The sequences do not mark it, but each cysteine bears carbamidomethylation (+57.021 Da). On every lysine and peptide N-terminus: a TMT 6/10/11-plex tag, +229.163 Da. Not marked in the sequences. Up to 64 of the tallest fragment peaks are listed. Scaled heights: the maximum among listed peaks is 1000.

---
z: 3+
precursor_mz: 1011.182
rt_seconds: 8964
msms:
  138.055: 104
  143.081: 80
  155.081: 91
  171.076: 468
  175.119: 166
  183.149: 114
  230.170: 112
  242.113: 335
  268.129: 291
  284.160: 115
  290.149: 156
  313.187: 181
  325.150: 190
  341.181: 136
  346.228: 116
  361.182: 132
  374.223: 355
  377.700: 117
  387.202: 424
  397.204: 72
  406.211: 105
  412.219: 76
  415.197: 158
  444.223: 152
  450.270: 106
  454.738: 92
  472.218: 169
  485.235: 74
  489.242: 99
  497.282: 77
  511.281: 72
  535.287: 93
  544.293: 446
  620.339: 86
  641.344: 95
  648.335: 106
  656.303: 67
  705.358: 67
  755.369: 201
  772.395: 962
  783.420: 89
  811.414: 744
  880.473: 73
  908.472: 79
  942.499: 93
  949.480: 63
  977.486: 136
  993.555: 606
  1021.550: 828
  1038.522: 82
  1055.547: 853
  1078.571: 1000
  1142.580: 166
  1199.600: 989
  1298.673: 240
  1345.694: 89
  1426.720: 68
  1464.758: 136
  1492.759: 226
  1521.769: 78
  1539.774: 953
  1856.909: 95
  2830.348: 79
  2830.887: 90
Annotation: y1 +R (175.12), y3 +GE (361.18), y4 +Q (489.24), y7 +P[Oxidation]GL (772.40), y9 +GL (942.50), y10 +P[Oxidation] (1055.55), y11 +S (1142.58), y12 +G (1199.60), y13 +V (1298.67), y15 +GA (1426.72), y16 +P[Oxidation] (1539.77), y19 +P[Oxidation]GF (1856.91), y20++ +P (977.49), b2 +GS (374.22), b4 +P[Oxidation]G (544.29), b5 +P (641.34), b7 +P[Oxidation]G (811.41), b8 +P (908.47), b9 +I (1021.55), b10 +G (1078.57), b13 +PP[Oxidation]G (1345.69), b14 +F (1492.76), y4-NH3 (472.22), y7-NH3 (755.37), y10-NH3 (1038.52), y15-NH3++ (705.36), y16-H2O (1521.77), a2 (346.23), a7 (783.42), a8 (880.47), a9 (993.56), a14 (1464.76), int. P[Oxidation]G-CO (143.08), int. GP (155.08), int. P[Oxidation]G (171.08), int. P[Oxidation]GA (242.11), int. P[Oxidation]GP (268.13), int. P[Oxidation]GL (284.16), int. GPP[Oxidation]G (325.15), int. P[Oxidation]GAV (341.18), int. P[Oxidation]GLP[Oxidation] (397.20), int. P[Oxidation]GLQ (412.22), int. PP[Oxidation]GF (415.20), int. P[Oxidation]GAVGS (485.24), int. PP[Oxidation]GPIG (535.29), cleaved tag (230.17)
Hits:
* GSP[Oxidation]GPP[Oxidation]GPIGPP[Oxidation]GFP[Oxidation]GAVGSP[Oxidation]GLP[Oxidation]GLQGER: 70%
Measured neutral mass: 3030.524 Da

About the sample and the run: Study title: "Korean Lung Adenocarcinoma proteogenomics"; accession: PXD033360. Sample source (organism): Homo sapiens. Peptides were produced with trypsin as the protease. Data were collected with HCD fragmentation on Q Exactive.